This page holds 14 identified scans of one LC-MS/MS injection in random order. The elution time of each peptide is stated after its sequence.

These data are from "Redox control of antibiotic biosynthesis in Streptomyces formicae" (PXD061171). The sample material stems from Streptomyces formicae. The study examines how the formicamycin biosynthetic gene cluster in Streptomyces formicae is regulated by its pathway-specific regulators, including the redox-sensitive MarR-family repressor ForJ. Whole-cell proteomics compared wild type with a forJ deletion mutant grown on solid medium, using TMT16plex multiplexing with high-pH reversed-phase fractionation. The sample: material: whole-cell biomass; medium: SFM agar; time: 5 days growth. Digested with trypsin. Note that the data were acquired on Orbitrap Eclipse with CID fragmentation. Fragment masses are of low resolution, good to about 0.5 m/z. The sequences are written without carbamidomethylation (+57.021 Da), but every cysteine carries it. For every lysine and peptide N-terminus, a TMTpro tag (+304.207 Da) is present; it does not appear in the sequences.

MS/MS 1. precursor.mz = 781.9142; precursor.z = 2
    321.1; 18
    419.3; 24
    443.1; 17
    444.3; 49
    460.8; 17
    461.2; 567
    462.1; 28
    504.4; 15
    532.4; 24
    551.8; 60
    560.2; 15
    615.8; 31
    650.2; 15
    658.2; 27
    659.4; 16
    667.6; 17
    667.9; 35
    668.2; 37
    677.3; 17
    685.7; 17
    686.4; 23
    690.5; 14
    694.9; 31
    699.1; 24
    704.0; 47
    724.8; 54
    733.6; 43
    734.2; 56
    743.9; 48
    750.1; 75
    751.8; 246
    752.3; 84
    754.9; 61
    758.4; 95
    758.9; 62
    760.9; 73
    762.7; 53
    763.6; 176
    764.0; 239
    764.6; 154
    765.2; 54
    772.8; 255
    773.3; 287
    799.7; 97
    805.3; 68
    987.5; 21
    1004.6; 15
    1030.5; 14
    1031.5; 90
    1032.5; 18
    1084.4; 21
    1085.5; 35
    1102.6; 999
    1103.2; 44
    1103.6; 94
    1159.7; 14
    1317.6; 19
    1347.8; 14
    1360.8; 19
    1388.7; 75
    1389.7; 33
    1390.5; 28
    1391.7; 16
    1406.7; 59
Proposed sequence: RAPEASADGASAR
ID confidence: near certain, 99%
Matched peaks: y5-NH3 = 444.3 | y5 or b1 = 461.2 | b2 = 532.4 | y8 = 734.2 | b4 = 758.4 | p-H2O++ = 772.8 | y9 = 805.3 | b7 = 987.5 | y11 = 1031.5 | y11 iso1 = 1032.5 | y12 or b8 = 1102.6 | b11 = 1317.6 | b12 = 1388.7 | b12 iso1 = 1389.7
Elution time: 28.6 minutes

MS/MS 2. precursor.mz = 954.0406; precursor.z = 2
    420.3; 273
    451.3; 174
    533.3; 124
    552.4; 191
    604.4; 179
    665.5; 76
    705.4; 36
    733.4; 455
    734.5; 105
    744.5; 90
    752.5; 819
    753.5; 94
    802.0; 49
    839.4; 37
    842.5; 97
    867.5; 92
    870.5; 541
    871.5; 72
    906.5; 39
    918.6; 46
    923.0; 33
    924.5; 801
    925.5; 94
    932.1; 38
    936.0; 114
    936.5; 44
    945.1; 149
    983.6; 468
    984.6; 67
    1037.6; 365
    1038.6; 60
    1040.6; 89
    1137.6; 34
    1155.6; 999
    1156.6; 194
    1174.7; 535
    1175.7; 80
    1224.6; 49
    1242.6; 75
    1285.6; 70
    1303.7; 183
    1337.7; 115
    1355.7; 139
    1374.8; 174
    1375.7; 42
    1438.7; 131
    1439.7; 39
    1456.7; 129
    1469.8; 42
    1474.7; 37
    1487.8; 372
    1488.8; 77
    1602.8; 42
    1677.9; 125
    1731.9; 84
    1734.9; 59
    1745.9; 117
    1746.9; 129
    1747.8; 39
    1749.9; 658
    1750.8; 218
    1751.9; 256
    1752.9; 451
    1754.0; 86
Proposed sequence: DLAEHIGDSLTK
ID confidence: near certain, 99%
Matched peaks: b1 = 420.3 | y1 = 451.3 | b2 = 533.3 | y2 = 552.4 | b3 = 604.4 | y3 = 665.5 | a4 = 705.4 | b4 = 733.4 | y11++ = 744.5 | y4 = 752.5 | y4 iso1 = 753.5 | a5 = 842.5 | y5 = 867.5 | b5 = 870.5 | b5 iso1 = 871.5 | y6-H2O = 906.5 | y6 = 924.5 | y6 iso1 = 925.5 | p-H2O++ = 945.1 | b6 = 983.6 | b6 iso1 = 984.6 | y7 = 1037.6 | y7 iso1 = 1038.6 | b7 = 1040.6 | b8-H2O = 1137.6 | b8 = 1155.6 | b8 iso1 = 1156.6 | y8 = 1174.7 | y8 iso1 = 1175.7 | b9-H2O = 1224.6 | b9 = 1242.6 | y9-H2O = 1285.6 | y9 = 1303.7 | b10-H2O = 1337.7 | b10 = 1355.7 | y10 = 1374.8 | y10 iso1 = 1375.7 | b11-H2O = 1438.7 | b11-H2O iso1 = 1439.7 | b11 = 1456.7 | y11-H2O = 1469.8 | y11 = 1487.8 | y11 iso1 = 1488.8
Elution time: 68.9 minutes

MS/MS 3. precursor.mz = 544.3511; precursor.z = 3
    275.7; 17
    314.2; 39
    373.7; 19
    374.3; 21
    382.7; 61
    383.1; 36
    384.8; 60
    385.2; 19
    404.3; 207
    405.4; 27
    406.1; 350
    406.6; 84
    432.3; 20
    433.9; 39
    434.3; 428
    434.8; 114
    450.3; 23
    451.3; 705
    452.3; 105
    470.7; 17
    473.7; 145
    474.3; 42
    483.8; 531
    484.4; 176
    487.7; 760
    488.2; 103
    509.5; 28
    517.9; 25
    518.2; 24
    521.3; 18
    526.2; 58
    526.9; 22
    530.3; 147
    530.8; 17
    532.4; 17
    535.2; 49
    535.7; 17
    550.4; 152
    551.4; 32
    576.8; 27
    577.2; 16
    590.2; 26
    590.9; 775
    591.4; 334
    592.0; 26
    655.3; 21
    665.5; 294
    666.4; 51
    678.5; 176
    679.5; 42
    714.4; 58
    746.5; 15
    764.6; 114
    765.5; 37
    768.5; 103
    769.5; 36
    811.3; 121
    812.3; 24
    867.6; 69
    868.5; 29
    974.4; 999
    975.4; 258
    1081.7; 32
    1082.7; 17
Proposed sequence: VPPGLVVDVK
ID confidence: near certain, 99%
Matched peaks: b5++ = 384.8 | b1 = 404.3 | b1 iso1 = 405.4 | y5++ = 432.3 | b6++ = 434.3 | y1 = 451.3 | y1 iso1 = 452.3 | b7++ = 483.8 | y2 = 550.4 | y2 iso1 = 551.4 | b9++ = 590.9 | b4 = 655.3 | y3 = 665.5 | y3 iso1 = 666.4 | y4 = 764.6 | y4 iso1 = 765.5 | b5 = 768.5 | b5 iso1 = 769.5 | b6 = 867.6 | b6 iso1 = 868.5 | b8 = 1081.7 | b8 iso1 = 1082.7
Elution time: 81.1 minutes

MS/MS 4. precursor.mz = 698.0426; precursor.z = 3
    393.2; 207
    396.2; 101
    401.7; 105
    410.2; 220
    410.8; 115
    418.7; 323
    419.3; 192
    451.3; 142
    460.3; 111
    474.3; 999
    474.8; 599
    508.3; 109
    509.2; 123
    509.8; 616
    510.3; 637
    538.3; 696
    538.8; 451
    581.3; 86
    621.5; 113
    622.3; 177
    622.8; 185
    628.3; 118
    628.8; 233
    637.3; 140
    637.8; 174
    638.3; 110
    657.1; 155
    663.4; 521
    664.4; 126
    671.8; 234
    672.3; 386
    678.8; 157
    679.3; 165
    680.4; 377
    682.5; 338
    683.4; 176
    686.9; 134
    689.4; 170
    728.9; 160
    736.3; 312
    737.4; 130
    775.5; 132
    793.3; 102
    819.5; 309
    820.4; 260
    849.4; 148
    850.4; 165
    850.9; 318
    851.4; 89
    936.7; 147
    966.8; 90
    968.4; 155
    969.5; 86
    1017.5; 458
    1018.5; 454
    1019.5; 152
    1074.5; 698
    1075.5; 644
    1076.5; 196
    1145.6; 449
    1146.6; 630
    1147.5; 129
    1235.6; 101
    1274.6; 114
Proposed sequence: IYTHQAGPALVEDFAR
ID confidence: near certain, 99%
Matched peaks: y3 = 393.2 | b4++ = 410.2 | b5++ = 474.3 | y4 = 508.3 | y9++ = 509.2 | b7++ = 538.8 | b2 = 581.3 | b9++ = 622.8 | y5 = 637.3 | y12++ = 637.8 | b10++ = 679.3 | b3 = 682.5 | b3 iso1 = 683.4 | y6 = 736.3 | y6 iso1 = 737.4 | b4 = 819.5 | y7 = 849.4 | b13++ = 850.9 | y9 = 1017.5 | y10 = 1074.5 | y11 = 1145.6
Elution time: 73.4 minutes

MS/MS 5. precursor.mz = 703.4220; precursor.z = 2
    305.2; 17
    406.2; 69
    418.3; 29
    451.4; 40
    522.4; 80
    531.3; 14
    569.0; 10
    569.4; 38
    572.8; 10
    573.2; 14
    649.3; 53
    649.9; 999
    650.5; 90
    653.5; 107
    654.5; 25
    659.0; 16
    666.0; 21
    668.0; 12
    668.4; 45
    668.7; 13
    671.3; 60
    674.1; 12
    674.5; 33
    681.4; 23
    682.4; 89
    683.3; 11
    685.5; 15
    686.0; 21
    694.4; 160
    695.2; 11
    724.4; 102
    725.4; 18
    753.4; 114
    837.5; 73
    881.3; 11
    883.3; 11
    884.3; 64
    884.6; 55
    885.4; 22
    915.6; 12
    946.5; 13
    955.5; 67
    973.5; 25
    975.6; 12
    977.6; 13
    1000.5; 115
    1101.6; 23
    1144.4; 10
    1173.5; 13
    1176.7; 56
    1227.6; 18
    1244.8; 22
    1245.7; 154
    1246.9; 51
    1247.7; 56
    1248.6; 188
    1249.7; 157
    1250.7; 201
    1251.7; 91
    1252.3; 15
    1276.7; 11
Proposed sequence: TYLAMAK
ID confidence: near certain, 99%
Matched peaks: b1 = 406.2 | y1 = 451.4 | y2 = 522.4 | b2 = 569.4 | y3 = 653.5 | b3 = 682.4 | b3 iso1 = 683.3 | p-H2O++ = 694.4 | y4 = 724.4 | y4 iso1 = 725.4 | b4 = 753.4 | y5 = 837.5 | b5 = 884.6 | b6 = 955.5 | y6 = 1000.5
Elution time: 65.9 minutes

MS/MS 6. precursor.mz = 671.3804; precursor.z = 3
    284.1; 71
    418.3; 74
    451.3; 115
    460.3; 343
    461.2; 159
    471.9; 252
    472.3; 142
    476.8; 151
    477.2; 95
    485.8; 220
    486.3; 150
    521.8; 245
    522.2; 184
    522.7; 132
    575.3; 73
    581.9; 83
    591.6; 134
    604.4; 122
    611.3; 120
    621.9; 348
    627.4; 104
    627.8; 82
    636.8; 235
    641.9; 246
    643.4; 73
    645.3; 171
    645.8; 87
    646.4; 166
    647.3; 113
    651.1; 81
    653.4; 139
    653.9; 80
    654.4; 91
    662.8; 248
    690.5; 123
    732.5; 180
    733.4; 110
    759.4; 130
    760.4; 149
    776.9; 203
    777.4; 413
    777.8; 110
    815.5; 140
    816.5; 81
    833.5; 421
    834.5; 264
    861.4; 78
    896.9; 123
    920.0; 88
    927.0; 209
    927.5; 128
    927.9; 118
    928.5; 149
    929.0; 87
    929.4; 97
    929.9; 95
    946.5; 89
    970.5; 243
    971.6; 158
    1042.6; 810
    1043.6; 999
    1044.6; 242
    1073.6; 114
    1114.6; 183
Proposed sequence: LSVQTHPWLADSVVR
ID confidence: near certain, 99%
Matched peaks: b1 = 418.3 | y4 = 460.3 | b6++ = 485.8 | y9++ = 521.8 | y5 = 575.3 | b3 = 604.4 | b8++ = 627.4 | b4 = 732.5 | b4 iso1 = 733.4 | y7 = 759.4 | b11++ = 777.4 | b5-H2O = 815.5 | b5 = 833.5 | b5 iso1 = 834.5 | b14++ = 920.0 | b6 = 970.5 | b6 iso1 = 971.6 | y9 = 1042.6
Elution time: 75.9 minutes

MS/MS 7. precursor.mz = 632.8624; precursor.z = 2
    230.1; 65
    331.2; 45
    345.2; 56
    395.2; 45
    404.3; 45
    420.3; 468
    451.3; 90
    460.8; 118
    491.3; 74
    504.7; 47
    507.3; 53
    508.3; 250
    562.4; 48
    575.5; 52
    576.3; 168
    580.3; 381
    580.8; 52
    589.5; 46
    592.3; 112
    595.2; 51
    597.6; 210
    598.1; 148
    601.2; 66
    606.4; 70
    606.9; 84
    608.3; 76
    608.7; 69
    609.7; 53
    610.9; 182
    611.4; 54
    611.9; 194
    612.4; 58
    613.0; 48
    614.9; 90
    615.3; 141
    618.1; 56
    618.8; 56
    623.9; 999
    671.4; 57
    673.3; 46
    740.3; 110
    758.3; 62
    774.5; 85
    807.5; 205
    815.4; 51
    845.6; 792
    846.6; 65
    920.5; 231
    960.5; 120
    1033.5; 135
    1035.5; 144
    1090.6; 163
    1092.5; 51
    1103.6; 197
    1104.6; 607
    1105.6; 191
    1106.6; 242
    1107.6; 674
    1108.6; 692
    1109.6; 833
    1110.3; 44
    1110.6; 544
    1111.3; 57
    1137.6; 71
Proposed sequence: DATSQLIGR
ID confidence: near certain, 99%
Matched peaks: y3 = 345.2 | b1 = 420.3 | b2 = 491.3 | b3 = 592.3 | p-H2O++ = 623.9 | y7 = 774.5 | b5 = 807.5 | y8 = 845.6 | y8 iso1 = 846.6 | b6 = 920.5 | b7 = 1033.5 | b8 = 1090.6
Elution time: 53.1 minutes

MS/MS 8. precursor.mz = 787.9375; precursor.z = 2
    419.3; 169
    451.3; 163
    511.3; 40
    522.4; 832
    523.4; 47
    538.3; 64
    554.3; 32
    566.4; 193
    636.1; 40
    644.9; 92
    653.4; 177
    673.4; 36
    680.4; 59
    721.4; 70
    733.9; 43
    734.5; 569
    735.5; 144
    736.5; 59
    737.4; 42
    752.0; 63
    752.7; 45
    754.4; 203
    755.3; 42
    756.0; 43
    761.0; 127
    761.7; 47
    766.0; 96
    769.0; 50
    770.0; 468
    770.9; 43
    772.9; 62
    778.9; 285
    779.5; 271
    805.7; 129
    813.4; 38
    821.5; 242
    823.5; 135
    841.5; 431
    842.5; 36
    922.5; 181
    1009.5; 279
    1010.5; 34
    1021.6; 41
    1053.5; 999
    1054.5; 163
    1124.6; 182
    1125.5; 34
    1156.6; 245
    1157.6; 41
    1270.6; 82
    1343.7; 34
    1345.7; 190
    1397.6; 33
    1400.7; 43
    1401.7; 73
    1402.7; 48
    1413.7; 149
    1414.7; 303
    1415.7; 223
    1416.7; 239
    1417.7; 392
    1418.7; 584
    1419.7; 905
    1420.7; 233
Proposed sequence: NFSTSPDAK
ID confidence: near certain, 99%
Matched peaks: b1 = 419.3 | y1 = 451.3 | y2 = 522.4 | y2 iso1 = 523.4 | a2 = 538.3 | b2 = 566.4 | b3 = 653.4 | y4 = 734.5 | y4 iso1 = 735.5 | b4 = 754.4 | b4 iso1 = 755.3 | p-H2O++ = 778.9 | a5 = 813.4 | y5 = 821.5 | b5-H2O = 823.5 | b5 = 841.5 | b5 iso1 = 842.5 | y6 = 922.5 | y7 = 1009.5 | y7 iso1 = 1010.5 | b7 = 1053.5 | b7 iso1 = 1054.5 | b8 = 1124.6 | b8 iso1 = 1125.5 | y8 = 1156.6 | y8 iso1 = 1157.6
Elution time: 52.3 minutes

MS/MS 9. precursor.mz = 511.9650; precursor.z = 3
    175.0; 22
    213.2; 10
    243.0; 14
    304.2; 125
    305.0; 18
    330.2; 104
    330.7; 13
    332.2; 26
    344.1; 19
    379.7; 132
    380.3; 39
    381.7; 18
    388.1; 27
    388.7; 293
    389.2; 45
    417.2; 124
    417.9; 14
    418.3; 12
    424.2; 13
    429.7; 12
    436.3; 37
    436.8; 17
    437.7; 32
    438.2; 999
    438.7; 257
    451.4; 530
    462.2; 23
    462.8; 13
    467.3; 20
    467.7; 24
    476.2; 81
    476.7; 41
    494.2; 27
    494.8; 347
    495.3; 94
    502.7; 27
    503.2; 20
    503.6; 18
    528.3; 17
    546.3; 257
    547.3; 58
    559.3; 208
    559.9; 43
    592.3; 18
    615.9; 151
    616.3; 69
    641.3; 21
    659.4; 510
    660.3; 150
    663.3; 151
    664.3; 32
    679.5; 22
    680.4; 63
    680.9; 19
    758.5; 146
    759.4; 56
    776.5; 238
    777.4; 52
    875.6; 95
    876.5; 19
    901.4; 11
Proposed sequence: TGEALVIELER
ID confidence: near certain, 99%
Matched peaks: y1 = 175.0 | y2 = 304.2 | y5++ = 330.2 | y6++ or b5-H2O++ = 379.7 | b5++ = 388.7 | y3 = 417.2 | y7++ = 436.3 | b6++ = 438.2 | b7++ = 494.8 | y4 = 546.3 | y4 iso1 = 547.3 | b8++ = 559.3 | b9++ = 615.9 | y5-H2O = 641.3 | y5 = 659.4 | y5 iso1 = 660.3 | b4 = 663.3 | b4 iso1 = 664.3 | b10++ = 680.4 | y6 = 758.5 | y6 iso1 = 759.4 | b5 = 776.5 | b5 iso1 = 777.4 | b6 = 875.6 | b6 iso1 = 876.5
Elution time: 79.6 minutes

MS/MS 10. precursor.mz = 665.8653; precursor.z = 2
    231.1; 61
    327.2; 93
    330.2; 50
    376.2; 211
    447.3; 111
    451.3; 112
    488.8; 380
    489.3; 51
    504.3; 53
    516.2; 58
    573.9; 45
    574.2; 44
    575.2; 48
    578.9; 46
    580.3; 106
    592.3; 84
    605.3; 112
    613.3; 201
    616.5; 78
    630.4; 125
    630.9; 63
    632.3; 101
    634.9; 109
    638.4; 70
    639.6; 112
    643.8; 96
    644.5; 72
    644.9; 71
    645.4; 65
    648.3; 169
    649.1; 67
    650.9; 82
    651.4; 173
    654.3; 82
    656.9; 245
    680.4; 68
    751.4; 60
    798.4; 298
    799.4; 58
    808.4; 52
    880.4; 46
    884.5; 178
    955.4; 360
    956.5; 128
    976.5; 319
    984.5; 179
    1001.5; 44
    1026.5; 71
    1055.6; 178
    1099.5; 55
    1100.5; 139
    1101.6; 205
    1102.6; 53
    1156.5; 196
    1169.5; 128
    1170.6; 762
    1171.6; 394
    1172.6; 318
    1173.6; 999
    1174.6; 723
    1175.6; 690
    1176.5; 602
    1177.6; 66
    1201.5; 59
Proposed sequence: AAGFFWATR
ID confidence: near certain, 99%
Matched peaks: y3-NH3 = 330.2 | b1 = 376.2 | b2 = 447.3 | b3 = 504.3 | y4-NH3 = 516.2 | b4 = 651.4 | p-H2O++ = 656.9 | y5 = 680.4 | b5 = 798.4 | b5 iso1 = 799.4 | y7 = 884.5 | y8 = 955.4 | y8 iso1 = 956.5 | b6 = 984.5 | b7 = 1055.6 | b8 = 1156.5
Elution time: 82.3 minutes

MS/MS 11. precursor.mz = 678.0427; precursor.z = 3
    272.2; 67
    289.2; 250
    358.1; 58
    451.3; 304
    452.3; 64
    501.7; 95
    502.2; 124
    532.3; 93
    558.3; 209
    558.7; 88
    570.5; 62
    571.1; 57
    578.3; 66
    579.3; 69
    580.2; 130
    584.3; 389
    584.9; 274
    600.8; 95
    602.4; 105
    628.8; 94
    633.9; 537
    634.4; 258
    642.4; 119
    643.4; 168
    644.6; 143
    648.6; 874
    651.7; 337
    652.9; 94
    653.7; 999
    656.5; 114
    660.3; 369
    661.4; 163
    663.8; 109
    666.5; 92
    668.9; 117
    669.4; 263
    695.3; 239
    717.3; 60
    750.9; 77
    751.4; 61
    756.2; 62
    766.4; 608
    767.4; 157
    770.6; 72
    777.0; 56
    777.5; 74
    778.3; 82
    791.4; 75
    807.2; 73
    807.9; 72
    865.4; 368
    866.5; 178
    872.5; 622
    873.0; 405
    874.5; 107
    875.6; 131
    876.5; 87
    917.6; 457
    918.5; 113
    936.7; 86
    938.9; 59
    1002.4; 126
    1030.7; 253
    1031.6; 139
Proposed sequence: LLAISDLHVAYQDNR
ID confidence: near certain, 99%
Matched peaks: y2-NH3 = 272.2 | y2 = 289.2 | y8++ or y13+++ = 501.7 | y4 = 532.3 | y9++ = 558.3 | b8++ = 584.3 | b3 = 602.4 | b9++ = 633.9 | b10++ = 669.4 | y5 = 695.3 | b11++ = 750.9 | y13++ = 751.4 | y6 = 766.4 | y6 iso1 = 767.4 | y14++ = 807.9 | y7 = 865.4 | y7 iso1 = 866.5 | b13++ = 872.5 | b6 = 917.6 | b6 iso1 = 918.5 | y8 = 1002.4 | b7 = 1030.7 | b7 iso1 = 1031.6
Elution time: 82.7 minutes

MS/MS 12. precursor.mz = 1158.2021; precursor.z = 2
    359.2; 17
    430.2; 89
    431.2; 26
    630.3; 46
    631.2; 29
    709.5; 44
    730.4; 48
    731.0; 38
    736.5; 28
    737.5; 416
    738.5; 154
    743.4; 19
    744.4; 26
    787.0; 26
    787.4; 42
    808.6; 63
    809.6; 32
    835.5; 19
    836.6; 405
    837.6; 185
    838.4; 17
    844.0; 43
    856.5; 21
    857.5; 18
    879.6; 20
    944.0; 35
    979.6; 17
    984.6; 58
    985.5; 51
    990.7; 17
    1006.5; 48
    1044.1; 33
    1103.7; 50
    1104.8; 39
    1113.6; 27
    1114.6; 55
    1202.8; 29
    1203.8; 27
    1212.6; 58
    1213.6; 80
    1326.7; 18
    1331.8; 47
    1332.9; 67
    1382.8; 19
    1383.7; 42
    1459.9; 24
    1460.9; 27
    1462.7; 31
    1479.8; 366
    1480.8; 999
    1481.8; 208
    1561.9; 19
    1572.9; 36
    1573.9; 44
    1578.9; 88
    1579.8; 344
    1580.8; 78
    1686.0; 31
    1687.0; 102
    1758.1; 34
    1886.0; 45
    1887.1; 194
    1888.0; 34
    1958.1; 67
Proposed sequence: KVPGIVEQLIAEAPSR
ID confidence: near certain, 99%
Matched peaks: y3 = 359.2 | y4 = 430.2 | y4 iso1 = 431.2 | y6 = 630.3 | a1 = 709.5 | b1 = 737.5 | b1 iso1 = 738.5 | y7 = 743.4 | b9++ = 787.0 | a2 = 808.6 | b2 = 836.6 | b2 iso1 = 837.6 | y8 = 856.5 | y9 = 984.6 | b4 = 990.7 | b5 = 1103.7 | b5 iso1 = 1104.8 | y10 = 1113.6 | b6 = 1202.8 | b6 iso1 = 1203.8 | y11 = 1212.6 | b7 = 1331.8 | y13 = 1382.8 | b8 = 1459.9 | b8 iso1 = 1460.9 | y14-NH3 = 1462.7 | y14 = 1479.8 | y15-NH3 = 1561.9 | b9 = 1572.9 | b9 iso1 = 1573.9 | y15 = 1578.9 | b10 = 1686.0 | b12 = 1886.0
Elution time: 91.7 minutes

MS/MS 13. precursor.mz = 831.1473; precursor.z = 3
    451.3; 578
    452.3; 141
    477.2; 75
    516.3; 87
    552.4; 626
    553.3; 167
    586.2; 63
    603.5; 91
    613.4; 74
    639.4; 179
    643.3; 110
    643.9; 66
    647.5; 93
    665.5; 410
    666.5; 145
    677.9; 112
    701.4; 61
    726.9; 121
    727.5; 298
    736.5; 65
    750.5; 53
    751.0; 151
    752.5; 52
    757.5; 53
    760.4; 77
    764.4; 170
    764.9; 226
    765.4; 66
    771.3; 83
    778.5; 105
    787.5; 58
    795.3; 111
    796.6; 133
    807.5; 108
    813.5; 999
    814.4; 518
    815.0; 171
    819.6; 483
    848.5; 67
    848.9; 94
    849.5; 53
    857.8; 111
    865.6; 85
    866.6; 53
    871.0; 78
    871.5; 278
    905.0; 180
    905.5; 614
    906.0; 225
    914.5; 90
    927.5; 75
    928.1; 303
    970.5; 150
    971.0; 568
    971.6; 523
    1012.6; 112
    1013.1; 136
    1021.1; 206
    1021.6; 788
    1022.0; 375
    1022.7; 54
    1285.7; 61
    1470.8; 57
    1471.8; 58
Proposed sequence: QVDFVDYLSVGVSILTK
ID confidence: near certain, 99%
Matched peaks: y1 = 451.3 | y1 iso1 = 452.3 | y2 = 552.4 | y2 iso1 = 553.3 | b7++ = 586.2 | b8++ = 643.3 | y3-H2O or b3 = 647.5 | y3 = 665.5 | y3 iso1 = 666.5 | b10-H2O++ = 726.9 | y4-H2O = 760.4 | b11++ = 764.9 | y4 = 778.5 | b13++ = 857.8 | y5 = 865.6 | y5 iso1 = 866.6 | b14-H2O++ = 905.0 | b15++ = 971.0 | y15-H2O++ = 971.6 | b16++ or y16-H2O++ = 1021.1 | y7 = 1021.6 | b10 = 1470.8 | b10 iso1 = 1471.8
Elution time: 112.5 minutes

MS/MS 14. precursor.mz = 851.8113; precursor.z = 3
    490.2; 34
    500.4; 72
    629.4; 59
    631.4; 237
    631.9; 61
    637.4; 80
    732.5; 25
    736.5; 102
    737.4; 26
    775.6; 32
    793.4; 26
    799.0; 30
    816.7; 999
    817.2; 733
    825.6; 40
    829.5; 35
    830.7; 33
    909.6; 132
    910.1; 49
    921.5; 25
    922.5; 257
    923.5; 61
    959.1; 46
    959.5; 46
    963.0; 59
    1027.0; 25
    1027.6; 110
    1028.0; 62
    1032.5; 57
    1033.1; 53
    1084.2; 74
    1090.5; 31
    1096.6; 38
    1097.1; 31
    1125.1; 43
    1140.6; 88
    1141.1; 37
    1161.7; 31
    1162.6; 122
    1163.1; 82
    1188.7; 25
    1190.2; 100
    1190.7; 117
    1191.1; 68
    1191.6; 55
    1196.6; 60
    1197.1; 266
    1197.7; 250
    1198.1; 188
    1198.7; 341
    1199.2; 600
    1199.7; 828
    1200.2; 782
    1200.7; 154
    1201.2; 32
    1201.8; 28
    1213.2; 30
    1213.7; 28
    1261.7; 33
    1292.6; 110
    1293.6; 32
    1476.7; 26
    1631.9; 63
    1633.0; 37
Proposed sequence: GQFVGEPASDKAEELLVR
ID confidence: near certain, 99%
Matched peaks: b2 = 490.2 | y4 = 500.4 | y5 = 629.4 | y8++ = 631.4 | b3 = 637.4 | y10++ = 732.5 | b4 = 736.5 | b4 iso1 = 737.4 | b5 = 793.4 | y12++ = 816.7 | y7 = 829.5 | y14++ = 909.6 | b6 = 922.5 | b6 iso1 = 923.5 | y15++ = 959.1 | b13++ = 963.0 | b14++ = 1027.6 | y16++ = 1032.5 | b15++ = 1084.2 | b8 = 1090.5 | y17++ = 1096.6 | b16++ = 1140.6 | b17++ = 1190.2 | y8 = 1261.7 | b10 = 1292.6 | b10 iso1 = 1293.6 | y12 = 1631.9 | y12 iso1 = 1633.0
Elution time: 76.9 minutes